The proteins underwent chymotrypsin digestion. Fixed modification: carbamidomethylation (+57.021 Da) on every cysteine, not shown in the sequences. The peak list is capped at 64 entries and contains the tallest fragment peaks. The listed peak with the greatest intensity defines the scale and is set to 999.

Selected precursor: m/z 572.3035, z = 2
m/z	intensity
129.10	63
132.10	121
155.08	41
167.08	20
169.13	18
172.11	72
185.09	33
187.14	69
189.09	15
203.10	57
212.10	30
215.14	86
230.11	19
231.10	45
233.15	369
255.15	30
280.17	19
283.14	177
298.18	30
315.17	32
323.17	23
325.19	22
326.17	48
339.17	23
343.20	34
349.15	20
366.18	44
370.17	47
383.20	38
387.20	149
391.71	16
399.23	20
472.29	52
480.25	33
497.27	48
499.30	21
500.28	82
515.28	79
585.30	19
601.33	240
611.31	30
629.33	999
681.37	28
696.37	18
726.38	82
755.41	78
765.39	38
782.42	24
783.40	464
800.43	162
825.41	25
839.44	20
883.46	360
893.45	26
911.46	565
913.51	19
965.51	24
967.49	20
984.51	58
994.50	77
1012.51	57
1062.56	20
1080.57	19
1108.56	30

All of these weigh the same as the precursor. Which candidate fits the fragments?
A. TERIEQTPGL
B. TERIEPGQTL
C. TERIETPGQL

Pick B, TERIEPGQTL. Matched b and y ions stand at 9 for A, 13 for B and 9 for C.

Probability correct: 99%
Explained peaks: 132.10: y(1), 155.08: int. PG, 203.10: a(2), 212.10: int. QT-18, 215.14: y(2)-18, 230.11: int. QT, 231.10: b(2), 233.15: y(2), 283.14: int. PGQ, 315.17: b(5)(2+), 343.20: y(3)-18, 370.17: b(3)-17, 383.20: b(7)-18(2+), 387.20: b(3), 399.23: int. ERI, 472.29: a(4), 497.27: y(5)-18, 500.28: b(4), 515.28: y(5), 601.33: a(5), 611.31: b(5)-18, 629.33: b(5), 726.38: b(6), 755.41: a(7), 765.39: b(7)-18, 783.40: b(7), 883.46: a(8), 893.45: b(8)-18, 911.46: b(8), 913.51: y(8), 984.51: a(9), 994.50: b(9)-18, 1012.51: b(9)